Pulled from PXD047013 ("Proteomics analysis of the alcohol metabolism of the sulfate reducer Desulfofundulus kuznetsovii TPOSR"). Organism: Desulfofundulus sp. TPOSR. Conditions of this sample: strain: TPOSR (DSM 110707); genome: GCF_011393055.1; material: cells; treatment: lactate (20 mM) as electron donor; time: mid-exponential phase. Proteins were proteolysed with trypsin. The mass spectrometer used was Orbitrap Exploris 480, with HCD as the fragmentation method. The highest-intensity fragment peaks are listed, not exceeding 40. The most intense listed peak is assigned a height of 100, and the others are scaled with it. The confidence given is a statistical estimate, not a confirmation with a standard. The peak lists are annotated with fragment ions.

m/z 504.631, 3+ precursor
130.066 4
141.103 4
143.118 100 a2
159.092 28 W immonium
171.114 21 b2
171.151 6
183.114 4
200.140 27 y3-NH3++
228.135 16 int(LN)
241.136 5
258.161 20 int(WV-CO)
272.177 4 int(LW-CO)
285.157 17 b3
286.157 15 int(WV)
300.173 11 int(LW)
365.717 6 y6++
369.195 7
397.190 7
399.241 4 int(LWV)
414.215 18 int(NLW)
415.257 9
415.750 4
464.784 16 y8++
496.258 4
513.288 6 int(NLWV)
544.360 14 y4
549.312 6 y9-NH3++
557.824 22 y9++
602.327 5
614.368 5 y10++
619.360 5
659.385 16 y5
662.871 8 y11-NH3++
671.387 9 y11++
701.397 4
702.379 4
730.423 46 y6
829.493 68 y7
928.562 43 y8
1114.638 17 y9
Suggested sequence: GLNLWVVADQLRK
Match confidence: secure, 99%
Modifications: none | Formula: C69H114N20O18 | Intensity explained: 89% | Bond coverage: 8 of 12 | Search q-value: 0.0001 | From protein: Aspartate-semialdehyde dehydrogenase (asd, A0A1M6B6U7) | Precursor neutral mass: 1510.871 Da | Order not shown by the fragments: G1-L2, Q10-K13